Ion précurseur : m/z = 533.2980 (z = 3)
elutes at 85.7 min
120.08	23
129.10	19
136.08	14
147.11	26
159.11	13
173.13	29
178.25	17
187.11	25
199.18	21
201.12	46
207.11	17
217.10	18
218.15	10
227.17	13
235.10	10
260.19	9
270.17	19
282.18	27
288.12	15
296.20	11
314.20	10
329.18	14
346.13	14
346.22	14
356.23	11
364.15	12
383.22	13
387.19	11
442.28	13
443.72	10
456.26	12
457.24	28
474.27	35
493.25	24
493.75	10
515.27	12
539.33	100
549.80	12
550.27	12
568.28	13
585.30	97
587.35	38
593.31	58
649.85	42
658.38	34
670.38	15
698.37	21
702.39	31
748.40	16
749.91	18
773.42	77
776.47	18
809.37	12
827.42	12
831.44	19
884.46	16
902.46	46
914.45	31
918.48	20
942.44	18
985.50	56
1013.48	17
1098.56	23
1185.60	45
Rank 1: VSLISIADEHSSVIK - 0.99
Molecular formula: C70H120N18O24 | Calculated mass: 1596.8723 Da | Precursor error: -0.1 ppm | Bond coverage: 10 of 14 | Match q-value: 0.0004 | Stretches of unproven order: D8-E9, H10-V13
Annotation:
147.11,y1
260.19,y2
670.38,y6
914.45,y8
985.50,y9
493.25,y9^2+
1098.56,y10
549.80,y10^2+
1185.60,y11
593.31,y11^2+
649.85,y12^2+
749.91,y14^2+
187.11,b2
129.10,y1-H2O
282.18,b3-H2O
159.11,a2
296.20,internal-SLI-H2O
314.20,internal-SLI
387.19,internal-SIAD
Likely co-fragmented peptide: NKLNDLEDALQQAK, 3+, precursor 533.95. Ions: y2 218.15, b3 356.23, y4 474.27, b5 585.30, y6 658.38, y7 773.42, b7 827.42, y8 902.46, b9 1013.48

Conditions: Conditions of this sample: organism: Saccharomyces cerevisiae. For digestion, trypsin was used. Fragment ions were generated by HCD.